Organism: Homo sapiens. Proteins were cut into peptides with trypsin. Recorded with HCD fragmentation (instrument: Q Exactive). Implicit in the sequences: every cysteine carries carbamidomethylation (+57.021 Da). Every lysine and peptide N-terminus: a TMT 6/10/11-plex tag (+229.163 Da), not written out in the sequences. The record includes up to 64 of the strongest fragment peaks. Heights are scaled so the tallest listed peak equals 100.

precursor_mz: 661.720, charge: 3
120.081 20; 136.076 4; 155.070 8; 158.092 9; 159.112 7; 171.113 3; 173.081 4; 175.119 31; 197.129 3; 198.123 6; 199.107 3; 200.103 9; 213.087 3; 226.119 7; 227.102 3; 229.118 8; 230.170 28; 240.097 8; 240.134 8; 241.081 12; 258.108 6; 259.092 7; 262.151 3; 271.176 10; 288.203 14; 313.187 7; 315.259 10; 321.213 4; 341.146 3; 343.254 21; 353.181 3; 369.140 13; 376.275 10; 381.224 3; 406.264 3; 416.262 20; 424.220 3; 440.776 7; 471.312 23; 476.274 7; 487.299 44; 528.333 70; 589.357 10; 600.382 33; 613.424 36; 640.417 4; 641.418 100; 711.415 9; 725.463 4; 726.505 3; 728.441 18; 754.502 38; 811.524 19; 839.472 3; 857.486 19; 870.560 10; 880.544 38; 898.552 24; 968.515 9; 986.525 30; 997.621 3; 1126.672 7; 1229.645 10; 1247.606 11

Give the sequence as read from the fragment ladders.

Precursor neutral mass is 1982.138 Da (m/z 661.720, charge state 3+).

y ions: C-terminus first, starting mass water plus a proton (19.018):
y1 175.119: +156.101 = R
y2 288.203: +113.084 = L/I
y3 416.262: +128.059 = Q
y4 487.299: +71.037 = A
y5 600.382: +113.083 = L/I
y6 728.441: +128.059 = Q
y7 857.486: +129.045 = E
y8 986.525: +129.039 = E
y 1229.645: +243.120 = a gap that could be G + W, or R + S
From the final y ion to the whole peptide (MH+): 753.50 = an open gap

The b-ion series, read from the N-terminus, with a start of 1.007 (one proton):
b1 343.254: +342.247 = L/I with the terminal +229.16
b2 471.312: +128.058 = Q
b3 528.333: +57.021 = G
b4 641.418: +113.085 = L/I
b5 754.502: +113.084 = L/I
b6 811.524: +57.022 = G
b7 898.552: +87.028 = S
b8 997.621: +99.069 = V
b9 1126.672: +129.051 = E

IQGLIGSVEEQLAQLR matches; calculated mass 1982.136 Da. The ladders do not distinguish L from I.

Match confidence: high
Peak annotations: 158.092 y1-NH3+; 171.113 int(GL); 175.119 y1+; 200.103 int(AQ); 229.118 int(VE); 230.170 intact tag; 240.097 int(EQ-H2O); 241.081 int(EE-H2O); 258.108 int(EQ); 259.092 int(EE); 271.176 y2-NH3+; 288.203 y2+; 313.187 int(QLA); 315.259 a1+; 343.254 b1+; 416.262 y3+; 471.312 b2+; 487.299 y4+; 528.333 b3+; 600.382 y5+; 613.424 a4+; 641.418 b4+; 711.415 y6-NH3+; 726.505 a5+; 728.441 y6+; 754.502 b5+; 811.524 b6+; 839.472 y7-H2O+; 857.486 y7+; 870.560 a7+; 880.544 b7-H2O+; 898.552 b7+; 968.515 y8-H2O+; 986.525 y8+; 997.621 b8+; 1126.672 b9+; 1229.645 y11+